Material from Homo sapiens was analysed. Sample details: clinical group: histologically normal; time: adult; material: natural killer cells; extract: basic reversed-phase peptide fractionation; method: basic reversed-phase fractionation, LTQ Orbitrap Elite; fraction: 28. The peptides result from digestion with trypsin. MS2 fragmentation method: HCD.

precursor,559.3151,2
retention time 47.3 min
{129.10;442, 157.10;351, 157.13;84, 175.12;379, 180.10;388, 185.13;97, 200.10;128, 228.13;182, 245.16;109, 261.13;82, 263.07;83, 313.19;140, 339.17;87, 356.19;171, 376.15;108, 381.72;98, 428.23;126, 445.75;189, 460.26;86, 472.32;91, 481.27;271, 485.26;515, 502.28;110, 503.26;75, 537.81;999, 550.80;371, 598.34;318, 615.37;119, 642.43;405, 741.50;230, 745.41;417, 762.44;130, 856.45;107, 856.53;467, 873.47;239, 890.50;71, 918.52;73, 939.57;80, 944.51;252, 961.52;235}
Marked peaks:
- 175.12: y1
- 502.28: y4
- 615.37: y5
- 762.44: y6
- 381.72: y6++
- 890.50: y7
- 445.75: y7++
- 961.52: y8
- 481.27: y8++
- 157.10: b1
- 228.13: b2
- 356.19: b3
- 503.26: b4
- 428.23: y3-NH3
- 745.41: y6-NH3
- 873.47: y7-NH3
- 944.51: y8-NH3
- 339.17: b3-NH3
- 129.10: a1
- 550.80: precursor-NH3++
- 200.10: int AQ
- 460.26: int AQFI
Peptide call: (+43.01)-LAQFIGNRR
How sure: 99%
PTMs: carbamylation on the N-terminus
Chemical formula: C48H80N18O13
Calculated monoisotopic mass: 1116.6152 Da
Precursor mass error: +0.4 ppm
Explained intensity: 51%
Bond coverage: 6 of 8
Taxon: Homo sapiens
Order not fixed by the main ion series: G6-R8